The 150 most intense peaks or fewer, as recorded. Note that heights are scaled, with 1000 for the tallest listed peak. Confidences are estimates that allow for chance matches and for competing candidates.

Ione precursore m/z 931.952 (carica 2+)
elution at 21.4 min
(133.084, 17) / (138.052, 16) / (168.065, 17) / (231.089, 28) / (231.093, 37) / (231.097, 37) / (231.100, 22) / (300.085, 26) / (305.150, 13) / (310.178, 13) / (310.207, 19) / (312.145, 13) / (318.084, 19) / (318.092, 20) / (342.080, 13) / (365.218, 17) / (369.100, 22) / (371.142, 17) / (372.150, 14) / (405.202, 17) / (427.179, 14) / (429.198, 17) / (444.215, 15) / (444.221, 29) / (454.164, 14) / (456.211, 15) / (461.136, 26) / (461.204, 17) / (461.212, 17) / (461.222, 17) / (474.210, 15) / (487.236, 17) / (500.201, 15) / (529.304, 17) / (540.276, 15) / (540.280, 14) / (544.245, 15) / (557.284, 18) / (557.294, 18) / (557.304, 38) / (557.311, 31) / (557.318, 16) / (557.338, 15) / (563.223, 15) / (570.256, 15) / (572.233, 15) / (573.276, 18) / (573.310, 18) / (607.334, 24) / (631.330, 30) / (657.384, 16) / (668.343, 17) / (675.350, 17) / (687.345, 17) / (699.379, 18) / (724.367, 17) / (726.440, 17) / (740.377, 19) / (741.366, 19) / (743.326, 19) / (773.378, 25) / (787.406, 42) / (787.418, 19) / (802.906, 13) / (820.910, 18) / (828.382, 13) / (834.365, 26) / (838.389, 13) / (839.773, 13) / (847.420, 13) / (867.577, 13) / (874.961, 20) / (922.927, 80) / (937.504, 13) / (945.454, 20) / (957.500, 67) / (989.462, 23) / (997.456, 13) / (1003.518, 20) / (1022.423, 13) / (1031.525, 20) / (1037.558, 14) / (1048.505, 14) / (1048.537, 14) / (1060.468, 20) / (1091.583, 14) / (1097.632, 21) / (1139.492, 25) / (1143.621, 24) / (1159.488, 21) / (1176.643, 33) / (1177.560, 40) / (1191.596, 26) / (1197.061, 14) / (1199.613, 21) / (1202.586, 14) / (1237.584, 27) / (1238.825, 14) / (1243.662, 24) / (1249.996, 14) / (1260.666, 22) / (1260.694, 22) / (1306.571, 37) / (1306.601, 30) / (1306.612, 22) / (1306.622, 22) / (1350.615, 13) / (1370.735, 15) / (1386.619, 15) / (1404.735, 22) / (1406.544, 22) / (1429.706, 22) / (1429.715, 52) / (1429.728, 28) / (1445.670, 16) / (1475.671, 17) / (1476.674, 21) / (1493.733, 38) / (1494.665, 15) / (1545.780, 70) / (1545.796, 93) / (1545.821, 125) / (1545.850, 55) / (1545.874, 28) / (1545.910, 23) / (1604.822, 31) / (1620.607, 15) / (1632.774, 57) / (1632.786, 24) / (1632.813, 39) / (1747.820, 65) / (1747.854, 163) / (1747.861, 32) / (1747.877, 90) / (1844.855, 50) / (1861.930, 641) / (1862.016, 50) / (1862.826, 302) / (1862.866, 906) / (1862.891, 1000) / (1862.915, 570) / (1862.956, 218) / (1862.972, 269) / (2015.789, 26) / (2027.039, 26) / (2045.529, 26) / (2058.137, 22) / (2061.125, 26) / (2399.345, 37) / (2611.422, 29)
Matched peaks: 1862.891 precursor+, 1545.796 y14+, 922.927 precursor-H2O++, 957.500 y9+, 787.406 y7+, 1177.560 b11+, 557.304 y5+, 231.097 y2+, 1747.861 y16+, 1306.601 b12+, 444.221 y4+, 300.085 b3-H2O+, 1243.662 y11-NH3+, 1632.786 b15+, 1429.706 y13-NH3+, 1260.666 y11+, 1476.674 b14+, 318.092 b3+, 668.343 y6-H2O+, 540.276 y5-NH3+
Putative IDs:
1. DSDVGEFRAVTELGRPD [very likely, 90%]
Molecular formula: C78H123N23O30
Calculated monoisotopic mass: 1861.8806 Da
Bond coverage: 10 of 16
Observed mass: 1861.889 Da

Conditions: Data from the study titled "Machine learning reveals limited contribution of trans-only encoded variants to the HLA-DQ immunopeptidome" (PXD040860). Organism(s): Homo sapiens. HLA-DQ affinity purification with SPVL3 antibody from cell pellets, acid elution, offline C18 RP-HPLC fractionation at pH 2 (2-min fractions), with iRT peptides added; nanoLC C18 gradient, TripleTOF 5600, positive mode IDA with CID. Sample details: run type: fraction series; strain: IHW09072; material: HLA-homozygous B lymphoblastoid cells; medium: RPMI with 15% fetal bovine serum and sodium pyruvate; extract: HLA-DQ-bound peptides (SPVL3 antibody affinity eluate); fraction: RP-HPLC fraction 21. No protease digestion was performed before the peptides were measured. Note that the instrument was TripleTOF 5600.